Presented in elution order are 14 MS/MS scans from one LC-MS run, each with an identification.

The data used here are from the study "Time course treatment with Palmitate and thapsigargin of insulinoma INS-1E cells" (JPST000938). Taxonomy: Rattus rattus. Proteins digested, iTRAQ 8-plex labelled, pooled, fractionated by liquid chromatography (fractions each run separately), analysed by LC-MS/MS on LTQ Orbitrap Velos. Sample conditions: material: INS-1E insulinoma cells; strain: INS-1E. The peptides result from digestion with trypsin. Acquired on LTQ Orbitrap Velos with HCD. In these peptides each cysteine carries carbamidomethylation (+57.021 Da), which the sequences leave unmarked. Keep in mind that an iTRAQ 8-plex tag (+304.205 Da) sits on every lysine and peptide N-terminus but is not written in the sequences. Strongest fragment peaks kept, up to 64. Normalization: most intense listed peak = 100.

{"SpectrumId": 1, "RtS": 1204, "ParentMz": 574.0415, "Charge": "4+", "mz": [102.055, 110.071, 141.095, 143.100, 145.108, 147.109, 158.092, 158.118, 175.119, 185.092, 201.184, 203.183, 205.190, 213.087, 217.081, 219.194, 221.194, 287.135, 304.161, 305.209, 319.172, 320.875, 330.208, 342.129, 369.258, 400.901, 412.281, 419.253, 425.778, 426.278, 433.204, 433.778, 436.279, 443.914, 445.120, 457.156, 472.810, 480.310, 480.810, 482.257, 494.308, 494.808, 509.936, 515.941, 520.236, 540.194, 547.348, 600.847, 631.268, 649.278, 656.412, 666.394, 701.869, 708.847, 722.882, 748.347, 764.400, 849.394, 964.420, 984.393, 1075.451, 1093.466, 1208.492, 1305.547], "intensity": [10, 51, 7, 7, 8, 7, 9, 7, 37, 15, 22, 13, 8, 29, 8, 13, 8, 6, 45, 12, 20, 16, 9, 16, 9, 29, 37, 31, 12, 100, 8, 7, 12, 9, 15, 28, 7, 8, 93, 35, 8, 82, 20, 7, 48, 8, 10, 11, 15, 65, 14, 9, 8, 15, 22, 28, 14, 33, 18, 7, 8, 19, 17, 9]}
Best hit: NKHPDEDTVESEER 0.99
PTMs: only the fixed ones | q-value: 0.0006 | Order taken from the database: none
Marked peaks: 102.055 (immonium E); 110.071 (immonium H); 158.092 (y1-17); 175.119 (y1); 185.092 (internal-PD-28); 213.087 (internal-PD); 217.081 (internal-DT); 287.135 (y2-17); 304.161 (y2); 305.209 (intact tag); 330.208 (b3^3+); 342.129 (internal-PDE); 400.901 (b5^3+); 419.253 (b1); 426.278 (b2^2+); 433.204 (y3); 443.914 (b6^3+); 457.156 (internal-PDED); 482.257 (b7^3+); 494.808 (b3^2+); 515.941 (b8^3+); 520.236 (y4); 600.847 (b5^2+); 631.268 (y5-18); 649.278 (y5); 722.882 (b7^2+); 748.347 (y6); 764.400 (b8-18^2+); 849.394 (y7); 964.420 (y8); 1075.451 (y9-18); 1093.466 (y9); 1208.492 (y10); 1305.547 (y11)

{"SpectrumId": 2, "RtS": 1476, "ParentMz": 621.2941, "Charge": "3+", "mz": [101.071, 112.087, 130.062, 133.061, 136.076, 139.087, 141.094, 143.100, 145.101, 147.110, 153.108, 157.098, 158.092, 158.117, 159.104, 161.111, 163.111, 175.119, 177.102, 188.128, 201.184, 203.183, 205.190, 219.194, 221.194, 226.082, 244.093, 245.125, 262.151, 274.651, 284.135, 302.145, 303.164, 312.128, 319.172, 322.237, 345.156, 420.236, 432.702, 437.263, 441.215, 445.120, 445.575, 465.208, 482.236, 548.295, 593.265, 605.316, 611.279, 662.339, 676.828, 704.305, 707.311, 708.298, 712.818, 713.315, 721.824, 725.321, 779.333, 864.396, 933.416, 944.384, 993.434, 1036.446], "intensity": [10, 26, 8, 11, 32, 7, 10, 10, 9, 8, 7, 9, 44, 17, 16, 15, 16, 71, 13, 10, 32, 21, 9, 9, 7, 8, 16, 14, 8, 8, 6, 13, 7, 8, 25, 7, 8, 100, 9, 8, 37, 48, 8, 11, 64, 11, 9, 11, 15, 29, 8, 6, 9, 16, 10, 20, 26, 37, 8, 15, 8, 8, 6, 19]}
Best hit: DQGGFGDRNEYGSR 0.99
PTMs: only the fixed ones | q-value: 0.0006 | Order taken from the database: F5-D7
Marked peaks: 101.071 (immonium Q); 112.087 (immonium R-17); 136.076 (immonium Y); 158.092 (y1-17); 175.119 (y1); 226.082 (internal-NE-18); 244.093 (internal-NE); 245.125 (y2-17); 262.151 (y2); 302.145 (y3-17); 319.172 (y3); 420.236 (b1); 432.702 (y7-17^2+); 441.215 (y7^2+); 465.208 (y4-17); 482.236 (y4); 548.295 (b2); 593.265 (y5-18); 605.316 (b3); 611.279 (y5); 662.339 (b4); 707.311 (y6-18); 708.298 (y6-17); 712.818 (y13-18^2+); 713.315 (y13-17^2+); 721.824 (y13^2+); 725.321 (y6); 864.396 (y7-17); 1036.446 (y9-17)

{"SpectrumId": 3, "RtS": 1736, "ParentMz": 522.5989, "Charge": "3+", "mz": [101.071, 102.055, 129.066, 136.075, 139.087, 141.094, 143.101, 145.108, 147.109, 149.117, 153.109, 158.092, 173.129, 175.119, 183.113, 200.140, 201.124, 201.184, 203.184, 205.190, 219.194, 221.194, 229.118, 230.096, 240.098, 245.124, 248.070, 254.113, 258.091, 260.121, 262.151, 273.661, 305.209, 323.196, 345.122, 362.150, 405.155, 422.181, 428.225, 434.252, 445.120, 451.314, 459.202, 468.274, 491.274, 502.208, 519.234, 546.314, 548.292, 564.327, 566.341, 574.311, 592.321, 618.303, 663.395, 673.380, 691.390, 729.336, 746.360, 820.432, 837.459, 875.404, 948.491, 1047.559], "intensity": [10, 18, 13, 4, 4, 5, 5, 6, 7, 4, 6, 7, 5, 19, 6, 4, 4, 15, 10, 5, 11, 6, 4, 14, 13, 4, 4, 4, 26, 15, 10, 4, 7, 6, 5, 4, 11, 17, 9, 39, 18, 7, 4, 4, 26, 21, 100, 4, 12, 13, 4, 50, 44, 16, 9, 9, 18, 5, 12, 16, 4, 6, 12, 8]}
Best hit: EGTVEQVPCSR 0.99
PTMs: only the fixed ones | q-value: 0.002 | Order taken from the database: none
Marked peaks: 101.071 (immonium Q); 102.055 (immonium E); 158.092 (y1-17); 173.129 (internal-TV-28); 175.119 (y1); 183.113 (internal-TV-18); 201.124 (internal-TV); 229.118 (internal-VE); 230.096 (internal-PC-28); 245.124 (y2-17); 248.070 (internal-CS); 258.091 (internal-PC); 260.121 (y4^2+); 262.151 (y2); 305.209 (intact tag); 345.122 (internal-PCS); 405.155 (y3-17); 422.181 (y3); 434.252 (b1); 491.274 (b2); 502.208 (y4-17); 519.234 (y4); 564.327 (a3); 574.311 (b3-18); 592.321 (b3); 618.303 (y5); 663.395 (a4); 673.380 (b4-18); 691.390 (b4); 729.336 (y6-17); 746.360 (y6); 820.432 (b5); 875.404 (y7); 948.491 (b6); 1047.559 (b7)

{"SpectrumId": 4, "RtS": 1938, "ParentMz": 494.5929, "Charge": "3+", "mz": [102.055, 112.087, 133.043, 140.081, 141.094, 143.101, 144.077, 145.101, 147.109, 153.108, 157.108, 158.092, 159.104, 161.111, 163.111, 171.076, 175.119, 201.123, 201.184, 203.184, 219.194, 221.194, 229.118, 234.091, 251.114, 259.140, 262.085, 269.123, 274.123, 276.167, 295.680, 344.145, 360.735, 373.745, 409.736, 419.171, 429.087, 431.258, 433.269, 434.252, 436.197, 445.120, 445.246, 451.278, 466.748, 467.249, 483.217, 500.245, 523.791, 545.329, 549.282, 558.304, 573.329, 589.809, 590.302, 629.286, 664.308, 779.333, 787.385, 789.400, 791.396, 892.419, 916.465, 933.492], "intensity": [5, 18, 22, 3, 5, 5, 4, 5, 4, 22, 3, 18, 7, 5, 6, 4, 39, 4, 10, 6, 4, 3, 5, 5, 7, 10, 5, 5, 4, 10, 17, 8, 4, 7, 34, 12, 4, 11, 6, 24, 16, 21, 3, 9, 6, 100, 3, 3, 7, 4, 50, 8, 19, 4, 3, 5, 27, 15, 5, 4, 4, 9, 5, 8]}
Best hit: ERLDDLCTR 0.99
PTMs: only the fixed ones | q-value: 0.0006 | Order taken from the database: none
Marked peaks: 102.055 (immonium E); 112.087 (immonium R-17); 133.043 (immonium C(cam)); 157.108 (y1-18); 158.092 (y1-17); 175.119 (y1); 201.123 (internal-LD-28); 229.118 (internal-LD); 234.091 (internal-CT-28); 259.140 (y2-17); 262.085 (internal-CT); 274.123 (internal-LC); 276.167 (y2); 295.680 (b2^2+); 344.145 (internal-LDD); 409.736 (b4^2+); 419.171 (y3-17); 434.252 (b1); 436.197 (y3); 467.249 (b5^2+); 500.245 (internal-RLDD); 523.791 (b6^2+); 549.282 (y4); 573.329 (b2-17); 664.308 (y5); 779.333 (y6); 892.419 (y7); 916.465 (b5-17); 933.492 (b5)

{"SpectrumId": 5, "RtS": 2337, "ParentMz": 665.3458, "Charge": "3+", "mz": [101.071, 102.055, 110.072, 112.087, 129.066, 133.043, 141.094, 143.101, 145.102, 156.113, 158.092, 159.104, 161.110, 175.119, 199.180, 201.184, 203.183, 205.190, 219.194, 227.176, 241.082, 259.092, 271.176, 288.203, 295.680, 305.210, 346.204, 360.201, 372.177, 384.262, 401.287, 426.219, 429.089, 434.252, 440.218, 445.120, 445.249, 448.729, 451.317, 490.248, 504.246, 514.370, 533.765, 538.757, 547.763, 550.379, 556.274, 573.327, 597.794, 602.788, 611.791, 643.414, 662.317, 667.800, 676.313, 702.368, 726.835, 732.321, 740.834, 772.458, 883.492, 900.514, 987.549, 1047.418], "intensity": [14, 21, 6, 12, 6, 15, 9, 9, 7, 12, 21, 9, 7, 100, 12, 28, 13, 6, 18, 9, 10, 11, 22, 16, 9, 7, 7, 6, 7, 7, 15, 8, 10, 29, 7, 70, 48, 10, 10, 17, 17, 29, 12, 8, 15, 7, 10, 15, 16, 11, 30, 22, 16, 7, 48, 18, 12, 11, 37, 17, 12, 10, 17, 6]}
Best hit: ERECQSQEELLLR 0.99
PTMs: only the fixed ones | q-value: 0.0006 | Order taken from the database: none
Marked peaks: 101.071 (immonium Q); 102.055 (immonium E); 112.087 (immonium R-17); 133.043 (immonium C(cam)); 158.092 (y1-17); 175.119 (y1); 199.180 (internal-LL-28); 227.176 (internal-LL); 241.082 (internal-EE-18); 259.092 (internal-EE); 271.176 (y2-17); 288.203 (y2); 295.680 (b2^2+); 305.210 (intact tag); 360.201 (b3^2+); 372.177 (internal-EEL); 384.262 (y3-17); 401.287 (y3); 434.252 (b1); 440.218 (b4^2+); 504.246 (b5^2+); 514.370 (y4); 538.757 (b6-18^2+); 547.763 (b6^2+); 573.327 (b2-17); 602.788 (b7-18^2+); 611.791 (b7^2+); 643.414 (y5); 667.800 (b8-17^2+); 676.313 (b8^2+); 702.368 (b3-17); 732.321 (b9-17^2+); 740.834 (b9^2+); 772.458 (y6); 883.492 (y7-17); 900.514 (y7); 987.549 (y8)

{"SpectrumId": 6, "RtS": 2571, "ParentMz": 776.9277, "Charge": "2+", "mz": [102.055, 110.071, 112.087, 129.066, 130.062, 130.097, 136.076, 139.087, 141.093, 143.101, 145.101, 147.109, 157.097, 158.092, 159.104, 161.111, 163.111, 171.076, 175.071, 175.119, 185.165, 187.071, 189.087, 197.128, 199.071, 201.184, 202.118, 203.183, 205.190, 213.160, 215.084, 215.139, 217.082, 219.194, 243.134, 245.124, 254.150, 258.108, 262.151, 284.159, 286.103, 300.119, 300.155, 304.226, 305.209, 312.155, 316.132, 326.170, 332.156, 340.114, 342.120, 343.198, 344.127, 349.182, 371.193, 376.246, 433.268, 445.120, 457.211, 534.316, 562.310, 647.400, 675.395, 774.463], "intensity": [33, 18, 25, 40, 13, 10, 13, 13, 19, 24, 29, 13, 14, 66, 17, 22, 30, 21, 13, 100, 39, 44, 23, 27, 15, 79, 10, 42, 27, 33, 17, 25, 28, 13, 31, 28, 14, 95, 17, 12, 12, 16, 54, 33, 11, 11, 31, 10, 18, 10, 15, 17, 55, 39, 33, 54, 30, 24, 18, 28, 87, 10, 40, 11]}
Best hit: AGELVLTSESSR 0.99
PTMs: only the fixed ones | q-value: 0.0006 | Order taken from the database: L6-E9
Marked peaks: 102.055 (immonium E); 112.087 (immonium R-17); 158.092 (y1-17); 175.119 (y1); 245.124 (y2-17); 262.151 (y2); 300.155 (internal-GEL); 305.209 (intact tag); 332.156 (y3-17); 349.182 (y3); 376.246 (b1); 433.268 (b2); 534.316 (a3); 562.310 (b3); 647.400 (a4); 675.395 (b4); 774.463 (b5)

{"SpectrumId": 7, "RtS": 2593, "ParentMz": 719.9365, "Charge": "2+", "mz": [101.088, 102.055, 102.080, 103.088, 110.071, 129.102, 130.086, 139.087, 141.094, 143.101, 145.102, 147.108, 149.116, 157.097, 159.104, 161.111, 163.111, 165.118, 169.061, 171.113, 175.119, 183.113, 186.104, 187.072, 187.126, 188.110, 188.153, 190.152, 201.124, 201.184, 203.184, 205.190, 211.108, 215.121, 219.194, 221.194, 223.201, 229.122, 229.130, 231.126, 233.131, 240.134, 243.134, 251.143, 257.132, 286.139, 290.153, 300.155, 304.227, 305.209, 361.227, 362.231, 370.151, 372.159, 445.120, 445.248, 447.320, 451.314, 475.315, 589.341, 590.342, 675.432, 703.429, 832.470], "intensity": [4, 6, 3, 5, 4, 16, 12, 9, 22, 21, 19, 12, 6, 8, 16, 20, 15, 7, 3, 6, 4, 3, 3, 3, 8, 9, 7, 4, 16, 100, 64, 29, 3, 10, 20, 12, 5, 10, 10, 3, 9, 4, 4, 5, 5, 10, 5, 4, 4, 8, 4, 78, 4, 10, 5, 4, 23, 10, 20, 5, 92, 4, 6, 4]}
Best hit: GLDIEGVK 0.99
PTMs: only the fixed ones | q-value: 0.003 | Order taken from the database: G6-V7
Marked peaks: 102.055 (immonium E); 286.139 (internal-EGV); 300.155 (internal-IEG); 305.209 (intact tag); 362.231 (b1); 447.320 (a2); 451.314 (y1); 475.315 (b2); 590.342 (b3); 675.432 (a4); 703.429 (b4); 832.470 (b5)

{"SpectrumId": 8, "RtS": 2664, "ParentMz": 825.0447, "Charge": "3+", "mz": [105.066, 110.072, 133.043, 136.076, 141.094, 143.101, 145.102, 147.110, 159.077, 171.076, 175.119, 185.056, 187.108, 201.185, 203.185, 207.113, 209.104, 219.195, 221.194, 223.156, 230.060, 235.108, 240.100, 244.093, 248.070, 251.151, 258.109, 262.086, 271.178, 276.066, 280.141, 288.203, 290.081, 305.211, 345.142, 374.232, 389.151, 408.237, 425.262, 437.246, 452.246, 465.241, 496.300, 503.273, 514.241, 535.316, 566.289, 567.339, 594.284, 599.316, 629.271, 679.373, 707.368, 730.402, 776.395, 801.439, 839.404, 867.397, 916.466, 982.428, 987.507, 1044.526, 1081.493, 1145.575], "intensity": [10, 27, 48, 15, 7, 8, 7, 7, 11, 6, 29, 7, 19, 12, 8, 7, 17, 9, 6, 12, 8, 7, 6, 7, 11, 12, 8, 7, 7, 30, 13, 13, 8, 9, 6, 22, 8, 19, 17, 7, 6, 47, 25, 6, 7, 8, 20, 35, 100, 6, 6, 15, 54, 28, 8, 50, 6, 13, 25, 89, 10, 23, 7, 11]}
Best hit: CELCDVSCTGADAYAAHIR 0.99
PTMs: only the fixed ones | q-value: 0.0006 | Order taken from the database: S7-C8
Marked peaks: 110.072 (immonium H); 133.043 (immonium C(cam)); 136.076 (immonium Y); 159.077 (internal-TG); 175.119 (y1); 187.108 (internal-VS); 207.113 (internal-AY-28); 209.104 (internal-AH); 223.156 (internal-HI-28); 230.060 (internal-SC-18); 235.108 (internal-AY); 244.093 (internal-GAD); 248.070 (internal-SC); 251.151 (internal-HI); 258.109 (internal-ADA); 262.086 (internal-CT); 271.178 (y2-17); 276.066 (internal-CD); 280.141 (internal-AAH); 288.203 (y2); 305.211 (intact tag); 345.142 (internal-TGAD); 389.151 (internal-LCD); 408.237 (y3-17); 425.262 (y3); 437.246 (a1); 465.241 (b1); 496.300 (y4); 566.289 (a2); 567.339 (y5); 594.284 (b2); 679.373 (a3); 707.368 (b3); 730.402 (y6); 801.439 (y7); 839.404 (a4); 867.397 (b4); 916.466 (y8); 982.428 (b5); 987.507 (y9); 1044.526 (y10); 1081.493 (b6); 1145.575 (y11)

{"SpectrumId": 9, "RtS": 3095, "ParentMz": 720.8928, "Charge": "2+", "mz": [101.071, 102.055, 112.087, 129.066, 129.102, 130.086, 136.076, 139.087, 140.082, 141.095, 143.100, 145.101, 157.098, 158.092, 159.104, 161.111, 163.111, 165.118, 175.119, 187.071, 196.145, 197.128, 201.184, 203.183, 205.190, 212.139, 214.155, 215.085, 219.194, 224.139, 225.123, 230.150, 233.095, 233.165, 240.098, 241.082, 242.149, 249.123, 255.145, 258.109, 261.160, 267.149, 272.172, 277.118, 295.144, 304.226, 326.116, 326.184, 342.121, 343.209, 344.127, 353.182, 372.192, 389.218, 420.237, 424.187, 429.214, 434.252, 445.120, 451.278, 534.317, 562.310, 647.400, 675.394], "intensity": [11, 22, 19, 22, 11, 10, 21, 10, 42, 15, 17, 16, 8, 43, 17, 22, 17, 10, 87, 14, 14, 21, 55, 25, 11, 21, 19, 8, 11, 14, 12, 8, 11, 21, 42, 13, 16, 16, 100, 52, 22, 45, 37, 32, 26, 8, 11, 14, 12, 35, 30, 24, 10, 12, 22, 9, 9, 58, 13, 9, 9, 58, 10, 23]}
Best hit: EQLFFEAPR 0.99
PTMs: only the fixed ones | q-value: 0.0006 | Order taken from the database: F4-E6
Marked peaks: 101.071 (immonium Q); 102.055 (immonium E); 112.087 (immonium R-17); 158.092 (y1-17); 175.119 (y1); 255.145 (y2-17); 272.172 (y2); 326.184 (y3-17); 343.209 (y3); 389.218 (internal-QLF); 424.187 (internal-FFE); 434.252 (b1); 534.317 (a2); 562.310 (b2); 647.400 (a3); 675.394 (b3)

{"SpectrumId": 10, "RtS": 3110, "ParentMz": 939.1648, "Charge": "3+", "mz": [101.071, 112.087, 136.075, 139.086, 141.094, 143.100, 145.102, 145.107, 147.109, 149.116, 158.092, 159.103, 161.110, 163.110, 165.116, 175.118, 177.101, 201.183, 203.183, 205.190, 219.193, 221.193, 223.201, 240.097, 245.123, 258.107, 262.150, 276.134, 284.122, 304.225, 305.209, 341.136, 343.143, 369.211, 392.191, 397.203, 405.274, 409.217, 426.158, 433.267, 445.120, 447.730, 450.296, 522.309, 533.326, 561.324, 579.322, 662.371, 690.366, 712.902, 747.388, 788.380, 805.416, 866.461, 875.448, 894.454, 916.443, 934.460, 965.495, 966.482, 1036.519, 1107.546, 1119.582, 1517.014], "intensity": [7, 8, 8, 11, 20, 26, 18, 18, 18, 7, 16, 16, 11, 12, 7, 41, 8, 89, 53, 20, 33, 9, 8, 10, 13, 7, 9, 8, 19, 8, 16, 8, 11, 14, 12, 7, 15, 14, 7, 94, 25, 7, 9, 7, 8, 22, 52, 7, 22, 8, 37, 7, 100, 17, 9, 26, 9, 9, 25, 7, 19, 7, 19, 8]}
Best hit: QQEGFAAALGDGKEPEGIFSR 0.99
PTMs: only the fixed ones | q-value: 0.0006 | Order taken from the database: A8-K13, P15-E16
Marked peaks: 101.071 (immonium Q); 112.087 (immonium R-17); 158.092 (y1-17); 175.118 (y1); 240.097 (internal-QE-18); 245.123 (y2-17); 258.107 (internal-QE); 262.150 (y2); 276.134 (internal-GFA); 284.122 (internal-PEG); 305.209 (intact tag); 392.191 (y3-17); 397.203 (internal-PEGI); 405.274 (a1); 409.217 (y3); 433.267 (b1); 522.309 (y4); 533.326 (a2); 561.324 (b2); 579.322 (y5); 662.371 (a3); 690.366 (b3); 747.388 (b4); 788.380 (y7-17); 805.416 (y7); 866.461 (a5); 894.454 (b5); 916.443 (y8-18); 934.460 (y8); 965.495 (b6); 966.482 (b6 iso1); 1036.519 (b7); 1119.582 (y19-17^2+)

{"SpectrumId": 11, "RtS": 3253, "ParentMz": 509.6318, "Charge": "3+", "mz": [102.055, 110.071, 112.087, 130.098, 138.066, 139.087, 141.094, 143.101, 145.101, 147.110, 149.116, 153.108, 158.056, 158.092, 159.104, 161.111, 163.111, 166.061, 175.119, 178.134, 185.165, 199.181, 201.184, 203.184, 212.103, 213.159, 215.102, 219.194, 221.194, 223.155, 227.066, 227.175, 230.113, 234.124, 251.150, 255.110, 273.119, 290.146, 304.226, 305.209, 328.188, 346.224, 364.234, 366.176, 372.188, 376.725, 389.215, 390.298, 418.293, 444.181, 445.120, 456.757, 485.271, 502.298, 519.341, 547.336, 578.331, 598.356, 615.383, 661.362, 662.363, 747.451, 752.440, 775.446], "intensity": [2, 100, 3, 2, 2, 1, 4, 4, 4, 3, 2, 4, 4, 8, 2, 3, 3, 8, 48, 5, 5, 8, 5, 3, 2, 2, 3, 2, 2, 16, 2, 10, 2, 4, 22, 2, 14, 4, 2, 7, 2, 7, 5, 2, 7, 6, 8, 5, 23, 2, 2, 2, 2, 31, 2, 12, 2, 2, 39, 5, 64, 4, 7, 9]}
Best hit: IEDIHLLVDR 0.99
PTMs: only the fixed ones | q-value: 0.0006 | Order taken from the database: none
Marked peaks: 102.055 (immonium E); 110.071 (immonium H); 112.087 (immonium R-17); 158.092 (y1-17); 175.119 (y1); 185.165 (internal-LV-28); 199.181 (internal-LL-28); 213.159 (internal-LV); 215.102 (internal-VD); 223.155 (internal-IH-28); 227.175 (internal-LL); 251.150 (internal-IH); 273.119 (y2-17); 290.146 (y2); 305.209 (intact tag); 328.188 (internal-LVD); 364.234 (internal-IHL); 366.176 (internal-DIH); 372.188 (y3-17); 376.725 (y6^2+); 389.215 (y3); 390.298 (a1); 418.293 (b1); 456.757 (b5^2+); 485.271 (y4-17); 502.298 (y4); 519.341 (a2); 547.336 (b2); 598.356 (y5-17); 615.383 (y5); 662.363 (b3); 747.451 (a4); 752.440 (y6); 775.446 (b4)

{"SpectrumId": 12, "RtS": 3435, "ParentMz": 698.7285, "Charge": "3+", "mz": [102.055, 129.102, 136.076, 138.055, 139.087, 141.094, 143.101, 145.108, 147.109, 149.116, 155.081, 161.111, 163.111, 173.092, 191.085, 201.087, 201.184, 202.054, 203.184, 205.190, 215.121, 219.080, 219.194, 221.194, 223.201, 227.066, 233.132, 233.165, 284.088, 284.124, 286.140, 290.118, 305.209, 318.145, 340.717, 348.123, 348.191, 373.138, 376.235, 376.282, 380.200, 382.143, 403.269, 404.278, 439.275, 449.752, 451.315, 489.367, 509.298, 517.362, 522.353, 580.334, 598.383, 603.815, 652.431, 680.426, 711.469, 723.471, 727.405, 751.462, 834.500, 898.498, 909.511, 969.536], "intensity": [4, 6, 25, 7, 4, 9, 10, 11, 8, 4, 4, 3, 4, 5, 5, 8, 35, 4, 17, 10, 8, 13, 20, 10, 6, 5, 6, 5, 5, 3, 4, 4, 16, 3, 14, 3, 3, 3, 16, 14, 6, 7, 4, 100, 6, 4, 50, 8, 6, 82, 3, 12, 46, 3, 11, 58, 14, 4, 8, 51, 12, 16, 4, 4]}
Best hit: VIYAM[+15.9949]AEDGLLFK 0.99
PTMs: oxidation on M5 | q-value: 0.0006 | Order taken from the database: E7-L10
Marked peaks: 102.055 (immonium E); 136.076 (immonium Y); 173.092 (internal-AE-28); 191.085 (internal-AM[+15.9949]-28); 201.087 (internal-AE); 219.080 (internal-AM[+15.9949]); 286.140 (internal-DGL); 290.118 (internal-AM[+15.9949]A); 305.209 (intact tag); 348.123 (internal-M[+15.9949]AE); 348.191 (internal-IYA); 373.138 (internal-AEDG); 376.282 (a1); 382.143 (internal-YAM[+15.9949]); 404.278 (b1); 451.315 (y1); 489.367 (a2); 517.362 (b2); 598.383 (y2); 652.431 (a3); 680.426 (b3); 711.469 (y3); 723.471 (a4); 751.462 (b4); 834.500 (b5-64); 898.498 (b5); 969.536 (b6)

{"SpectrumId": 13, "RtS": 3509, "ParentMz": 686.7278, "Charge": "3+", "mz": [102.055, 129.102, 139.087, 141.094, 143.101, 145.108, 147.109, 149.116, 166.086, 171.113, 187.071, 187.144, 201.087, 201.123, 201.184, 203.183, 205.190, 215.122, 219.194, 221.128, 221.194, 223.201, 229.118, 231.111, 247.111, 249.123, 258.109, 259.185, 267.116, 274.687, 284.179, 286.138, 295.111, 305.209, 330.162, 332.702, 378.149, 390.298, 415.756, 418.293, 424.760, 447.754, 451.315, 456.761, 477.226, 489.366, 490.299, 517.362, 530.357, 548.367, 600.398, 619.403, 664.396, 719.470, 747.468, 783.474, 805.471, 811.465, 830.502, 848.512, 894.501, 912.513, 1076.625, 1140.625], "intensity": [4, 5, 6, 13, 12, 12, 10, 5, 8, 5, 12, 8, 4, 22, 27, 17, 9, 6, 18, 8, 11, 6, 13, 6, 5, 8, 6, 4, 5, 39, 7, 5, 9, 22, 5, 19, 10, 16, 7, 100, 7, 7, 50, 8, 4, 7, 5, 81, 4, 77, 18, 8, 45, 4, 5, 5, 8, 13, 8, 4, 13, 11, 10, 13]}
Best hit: IVM[+15.9949]FTIDIGEAPK 0.99
PTMs: oxidation on M3 | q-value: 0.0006 | Order taken from the database: I6-D7, G9-E10
Marked peaks: 102.055 (immonium E); 171.113 (internal-IG); 187.071 (internal-GE); 201.087 (internal-EA); 201.123 (internal-ID-28); 221.128 (internal-FT-28); 229.118 (internal-ID); 231.111 (internal-FT-18); 247.111 (internal-VM[+15.9949]); 249.123 (internal-FT); 258.109 (internal-GEA); 267.116 (internal-M[+15.9949]F-28); 274.687 (y2^2+); 286.138 (internal-DIG); 295.111 (internal-M[+15.9949]F); 305.209 (intact tag); 330.162 (internal-TID); 390.298 (a1); 418.293 (b1); 451.315 (y1); 477.226 (internal-FTID); 489.366 (a2); 517.362 (b2); 530.357 (y2-18); 548.367 (y2); 600.398 (b3-64); 619.403 (y3); 664.396 (b3); 747.468 (b4-64); 783.474 (a4); 805.471 (y5); 811.465 (b4); 848.512 (b5-64); 894.501 (b5-18); 912.513 (b5); 1076.625 (b7-64); 1140.625 (b7)

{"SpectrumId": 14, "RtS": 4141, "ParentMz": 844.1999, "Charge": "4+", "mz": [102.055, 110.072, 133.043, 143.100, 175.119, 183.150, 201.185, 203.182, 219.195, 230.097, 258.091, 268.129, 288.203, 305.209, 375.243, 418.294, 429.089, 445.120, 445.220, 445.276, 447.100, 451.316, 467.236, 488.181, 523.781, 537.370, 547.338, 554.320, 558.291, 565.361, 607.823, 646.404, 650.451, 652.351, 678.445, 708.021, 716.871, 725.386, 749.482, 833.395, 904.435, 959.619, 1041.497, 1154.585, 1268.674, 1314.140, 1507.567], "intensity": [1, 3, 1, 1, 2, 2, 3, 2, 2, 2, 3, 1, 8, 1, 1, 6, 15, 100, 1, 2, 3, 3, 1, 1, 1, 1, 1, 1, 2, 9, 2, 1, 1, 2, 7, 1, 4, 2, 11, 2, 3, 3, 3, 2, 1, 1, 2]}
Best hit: LFLAPLPCTEFSLGQQLLHATAEEDLR 0.90
PTMs: only the fixed ones | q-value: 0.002 | Order taken from the database: P5-L6, P7-L17, T21-D25
Marked peaks: 102.055 (immonium E); 110.072 (immonium H); 133.043 (immonium C(cam)); 175.119 (y1); 288.203 (y2); 305.209 (intact tag); 418.294 (b1); 488.181 (internal-PCTE); 537.370 (a2); 565.361 (b2); 650.451 (a3); 678.445 (b3); 749.482 (b4); 833.395 (y7); 904.435 (y8); 959.619 (b6); 1041.497 (y9); 1154.585 (y10)